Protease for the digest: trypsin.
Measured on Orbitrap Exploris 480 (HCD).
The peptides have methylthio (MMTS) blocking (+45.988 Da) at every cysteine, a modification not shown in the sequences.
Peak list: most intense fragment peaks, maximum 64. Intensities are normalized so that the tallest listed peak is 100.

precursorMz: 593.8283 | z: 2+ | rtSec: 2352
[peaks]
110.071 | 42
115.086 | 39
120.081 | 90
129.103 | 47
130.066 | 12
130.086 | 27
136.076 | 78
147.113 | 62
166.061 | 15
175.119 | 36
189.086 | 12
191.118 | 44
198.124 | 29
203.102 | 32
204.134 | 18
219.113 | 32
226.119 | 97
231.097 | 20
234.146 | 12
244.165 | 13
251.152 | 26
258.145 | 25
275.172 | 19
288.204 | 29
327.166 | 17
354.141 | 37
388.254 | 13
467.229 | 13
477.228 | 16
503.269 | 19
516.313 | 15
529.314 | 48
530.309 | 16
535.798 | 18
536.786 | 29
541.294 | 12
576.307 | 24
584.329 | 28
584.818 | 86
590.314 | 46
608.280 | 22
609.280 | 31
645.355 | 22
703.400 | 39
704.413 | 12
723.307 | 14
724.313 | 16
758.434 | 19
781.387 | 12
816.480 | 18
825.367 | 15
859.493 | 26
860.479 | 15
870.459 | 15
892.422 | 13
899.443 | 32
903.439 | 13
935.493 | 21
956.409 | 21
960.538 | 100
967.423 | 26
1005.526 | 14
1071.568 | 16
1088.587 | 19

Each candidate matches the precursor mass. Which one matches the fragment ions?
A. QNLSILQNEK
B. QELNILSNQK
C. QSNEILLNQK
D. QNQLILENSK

Candidate D.

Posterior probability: 0.98
Peak identities: 584.818: p-H2O++ | 147.113: y(1) | 129.103: y(1)-H2O | 590.314: y(5) | 703.400: y(6) | 354.141: b(3)-NH3 | 130.086: y(1)-NH3 | 935.493: b(8)-H2O | 816.480: y(7) | 477.228: y(4) | 467.229: b(4)-NH3 | 234.146: y(2)
Likely co-fragmented peptide: PQTTLEQLQK, charge 2, m/z 593.33; its peaks: 226.119: b(2) | 275.172: y(2) | 327.166: b(3) | 388.254: y(3) | 516.313: y(4) | 541.294: b(5) | 645.355: y(5) | 859.493: y(7) | 960.538: y(8) | 1088.587: y(9)